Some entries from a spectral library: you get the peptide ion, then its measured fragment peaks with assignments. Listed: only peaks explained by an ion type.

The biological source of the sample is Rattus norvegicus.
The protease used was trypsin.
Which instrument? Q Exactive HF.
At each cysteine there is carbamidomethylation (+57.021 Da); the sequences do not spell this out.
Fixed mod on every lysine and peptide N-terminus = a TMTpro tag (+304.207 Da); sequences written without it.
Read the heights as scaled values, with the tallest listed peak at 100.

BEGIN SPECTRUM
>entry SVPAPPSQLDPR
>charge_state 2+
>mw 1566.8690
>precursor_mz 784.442
m/z	I(rel)	assignment
175.119	8.5	y1
254.161	1.9	y2-H2O
255.145	4.9	y2-NH3
272.171	100.0	y2
305.214	1.7	cleaved tag
364.251	1.0	a1
392.246	13.9	b1
463.319	4.9	a2
473.304	3.1	b2-H2O
491.314	16.3	b2
523.287	1.1	internal-PPSQL
541.261	1.3	internal-PSQLD
588.367	1.3	b3
631.409	3.9	a4
638.314	23.0	internal-PPSQLD
659.404	16.9	b4
892.451	1.5	y8-NH3
909.478	5.8	y8
1068.604	1.0	b8
1077.568	18.1	y10
1176.636	2.3	y11
1296.711	14.5	b10
1567.874	29.1	p
END SPECTRUM
Est. probability: 0.99

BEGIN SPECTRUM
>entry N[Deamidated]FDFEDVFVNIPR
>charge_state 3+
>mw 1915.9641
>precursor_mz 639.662
m/z	I(rel)	assignment
120.081	100.0	F immonium
158.092	1.7	y1-NH3
175.119	7.3	y1
187.108	6.2	internal-DV-CO
214.118	3.5	internal-VN
215.102	1.7	internal-DV
219.149	9.4	internal-VF-CO
227.066	4.8	internal-ED-H2O
235.108	5.4	internal-FD-CO
245.077	5.2	internal-ED
247.144	5.6	internal-VF
249.123	2.3	internal-FE-CO
255.145	19.7	y2-NH3
263.103	2.9	internal-FD
272.172	23.1	y2
277.118	6.2	internal-FE
305.214	3.4	cleaved tag
361.186	9.6	internal-FVN
362.173	1.7	internal-DVF
368.228	1.8	y3-NH3
374.135	2.3	internal-DFE-H2O
385.256	6.8	y3
392.145	6.7	internal-DFE
420.241	31.4	b1
474.271	1.4	internal-FVNI
482.272	3.9	y4-NH3
499.299	36.2	y4
567.309	19.0	b2
598.367	45.6	y5
682.336	96.5	b3
728.409	2.2	y6-NH3
745.435	86.5	y6
801.410	7.2	a4
829.404	37.2	b4
844.503	18.0	y7
930.452	1.7	a5
958.447	10.4	b5
959.529	26.9	y8
1055.464	4.1	b6-H2O
1070.563	2.4	y9-H2O
1073.474	68.8	b6
1088.574	6.3	y9
1172.542	9.3	b7
1319.612	1.4	b8
END SPECTRUM
Est. probability: 0.99